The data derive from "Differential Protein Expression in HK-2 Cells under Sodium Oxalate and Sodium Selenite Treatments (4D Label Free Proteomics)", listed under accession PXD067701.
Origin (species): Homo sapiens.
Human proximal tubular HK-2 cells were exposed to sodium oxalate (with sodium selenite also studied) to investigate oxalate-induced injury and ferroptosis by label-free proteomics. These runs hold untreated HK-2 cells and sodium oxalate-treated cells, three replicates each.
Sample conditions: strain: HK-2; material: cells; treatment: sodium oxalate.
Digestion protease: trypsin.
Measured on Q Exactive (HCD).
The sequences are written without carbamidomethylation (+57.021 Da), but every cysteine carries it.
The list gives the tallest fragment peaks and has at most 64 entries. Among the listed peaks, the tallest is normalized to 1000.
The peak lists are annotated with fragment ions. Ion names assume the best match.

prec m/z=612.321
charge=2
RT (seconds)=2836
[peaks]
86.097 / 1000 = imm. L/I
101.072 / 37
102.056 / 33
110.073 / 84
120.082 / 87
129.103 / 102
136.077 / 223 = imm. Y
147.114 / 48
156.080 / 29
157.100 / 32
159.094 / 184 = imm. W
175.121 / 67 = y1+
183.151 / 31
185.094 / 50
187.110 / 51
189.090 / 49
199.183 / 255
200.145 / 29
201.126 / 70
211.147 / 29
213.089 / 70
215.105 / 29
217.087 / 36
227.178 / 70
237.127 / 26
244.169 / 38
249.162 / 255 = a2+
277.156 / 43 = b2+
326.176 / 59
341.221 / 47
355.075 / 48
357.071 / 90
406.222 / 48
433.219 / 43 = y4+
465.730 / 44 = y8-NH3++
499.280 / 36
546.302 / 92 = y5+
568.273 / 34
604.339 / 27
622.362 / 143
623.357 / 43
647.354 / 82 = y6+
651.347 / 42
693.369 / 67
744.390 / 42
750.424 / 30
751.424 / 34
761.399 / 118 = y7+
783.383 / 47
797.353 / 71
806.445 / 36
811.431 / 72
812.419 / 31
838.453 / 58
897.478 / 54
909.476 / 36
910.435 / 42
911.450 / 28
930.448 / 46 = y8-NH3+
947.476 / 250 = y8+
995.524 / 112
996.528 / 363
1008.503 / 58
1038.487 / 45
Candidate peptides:
  YIWNTLNSGR (0.99)
Modified residues: none; Elemental formula: C55H82N16O16; Theoretical neutral mass: 1222.6095 Da; Explained intensity: 44%; Bond coverage: 6 of 9; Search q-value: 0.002; Observed mass: 1222.627 Da; Termini: one end was not made by the enzyme; Order not shown by the fragments: Y1-I2, N7-G9